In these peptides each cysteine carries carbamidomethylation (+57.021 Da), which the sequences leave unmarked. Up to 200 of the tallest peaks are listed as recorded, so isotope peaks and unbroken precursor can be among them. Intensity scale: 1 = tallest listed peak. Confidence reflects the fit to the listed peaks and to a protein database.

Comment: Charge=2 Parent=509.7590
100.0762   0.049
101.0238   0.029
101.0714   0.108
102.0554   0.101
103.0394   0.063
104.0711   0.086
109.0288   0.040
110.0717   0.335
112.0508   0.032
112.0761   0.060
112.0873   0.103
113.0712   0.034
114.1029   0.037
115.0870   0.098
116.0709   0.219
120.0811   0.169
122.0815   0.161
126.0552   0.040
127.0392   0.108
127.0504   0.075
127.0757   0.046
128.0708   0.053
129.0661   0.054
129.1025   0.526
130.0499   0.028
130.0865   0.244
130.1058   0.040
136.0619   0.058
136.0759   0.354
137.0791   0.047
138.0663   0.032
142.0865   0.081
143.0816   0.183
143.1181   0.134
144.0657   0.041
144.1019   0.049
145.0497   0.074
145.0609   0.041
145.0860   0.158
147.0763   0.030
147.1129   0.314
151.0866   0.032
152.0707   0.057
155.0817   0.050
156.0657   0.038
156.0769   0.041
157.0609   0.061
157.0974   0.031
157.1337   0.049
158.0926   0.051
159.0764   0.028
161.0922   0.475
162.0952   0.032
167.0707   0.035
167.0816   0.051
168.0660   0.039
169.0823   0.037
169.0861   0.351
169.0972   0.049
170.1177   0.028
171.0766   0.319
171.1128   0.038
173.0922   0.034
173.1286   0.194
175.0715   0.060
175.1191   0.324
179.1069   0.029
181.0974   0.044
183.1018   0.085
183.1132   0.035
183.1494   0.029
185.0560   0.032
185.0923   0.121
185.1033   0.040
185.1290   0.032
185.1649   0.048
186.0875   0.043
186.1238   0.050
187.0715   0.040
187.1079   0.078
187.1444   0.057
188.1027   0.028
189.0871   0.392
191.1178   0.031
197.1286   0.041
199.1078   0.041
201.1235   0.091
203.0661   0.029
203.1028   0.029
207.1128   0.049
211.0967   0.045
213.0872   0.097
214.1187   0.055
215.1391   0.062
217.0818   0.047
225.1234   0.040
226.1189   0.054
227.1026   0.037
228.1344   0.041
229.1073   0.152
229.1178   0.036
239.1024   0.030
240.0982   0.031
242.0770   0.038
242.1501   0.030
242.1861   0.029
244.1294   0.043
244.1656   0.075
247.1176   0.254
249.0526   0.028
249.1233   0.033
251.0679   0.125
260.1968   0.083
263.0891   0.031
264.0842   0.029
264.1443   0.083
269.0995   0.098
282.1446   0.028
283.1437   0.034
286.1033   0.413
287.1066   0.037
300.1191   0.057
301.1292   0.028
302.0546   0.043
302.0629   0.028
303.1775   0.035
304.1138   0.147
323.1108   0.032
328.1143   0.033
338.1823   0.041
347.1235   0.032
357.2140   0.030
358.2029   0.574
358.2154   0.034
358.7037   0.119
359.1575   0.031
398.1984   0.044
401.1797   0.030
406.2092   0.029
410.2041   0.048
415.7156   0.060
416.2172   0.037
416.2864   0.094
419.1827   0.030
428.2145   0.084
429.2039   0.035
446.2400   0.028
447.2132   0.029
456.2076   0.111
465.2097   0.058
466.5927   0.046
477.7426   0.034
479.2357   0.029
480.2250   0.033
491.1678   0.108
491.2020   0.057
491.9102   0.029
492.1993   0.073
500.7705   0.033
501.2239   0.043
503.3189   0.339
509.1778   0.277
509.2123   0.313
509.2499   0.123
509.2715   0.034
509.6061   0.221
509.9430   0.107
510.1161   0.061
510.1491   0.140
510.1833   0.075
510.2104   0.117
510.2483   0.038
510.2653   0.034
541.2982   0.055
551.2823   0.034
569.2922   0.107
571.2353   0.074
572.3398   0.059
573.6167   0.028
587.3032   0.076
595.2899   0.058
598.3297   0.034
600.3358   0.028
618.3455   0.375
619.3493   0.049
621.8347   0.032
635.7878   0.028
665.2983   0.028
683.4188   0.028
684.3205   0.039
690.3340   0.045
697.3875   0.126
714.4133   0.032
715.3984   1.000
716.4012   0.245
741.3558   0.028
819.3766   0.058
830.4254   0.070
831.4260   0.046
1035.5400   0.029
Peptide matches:
* TSDPN(deam)SGVLK	very strong
Mods: deamidation on N5 | Explained intensity: 37% | Bond coverage: 7 of 9 | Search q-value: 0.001 | Residues whose order the peaks leave open: T1-S2, G7-V8
What each peak is: 715.3984 [y7] | 358.2029 [y7 2+] | 129.1025 [y1-H2O] | 161.0922 [a2] | 286.1033 [b3-H2O] | 189.0871 [b2] | 618.3455 [y6] | 503.3189 [y5] | 171.0766 [b2-H2O] | 147.1129 [y1] | 716.4012 [y7 isotope] | 130.0865 [y1-NH3] | 304.1138 [b3] | 697.3875 [y7-H2O] | 358.7037 [y7 2+ isotope] | 456.2076 [int. PN(deam)SGV] | 569.2922 [int. PN(deam)SGVL] | 416.2864 [y4] | 260.1968 [y2] | 830.4254 [y8] | 415.7156 [y8 2+] | 300.1191 [int. SDP] | 226.1189 [int. SGV-H2O] | 619.3493 [y6 isotope] | 831.4260 [y8 isotope] | 244.1294 [int. SGV] | 130.1058 [y1-H2O isotope] | 416.2172 [y8 2+ isotope] | 287.1066 [b3-H2O isotope] | 328.1143 [int. DPN(deam)] | 162.0952 [a2 isotope] | 359.1575 [int. N(deam)SGV] | 357.2140 [int. SGVL] | 242.1861 [y2-H2O] | 600.3358 [y6-H2O]

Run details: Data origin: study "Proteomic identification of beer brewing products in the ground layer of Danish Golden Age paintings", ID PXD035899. Proteins were proteolysed with trypsin. Instrument and fragmentation method: Q Exactive HF, HCD.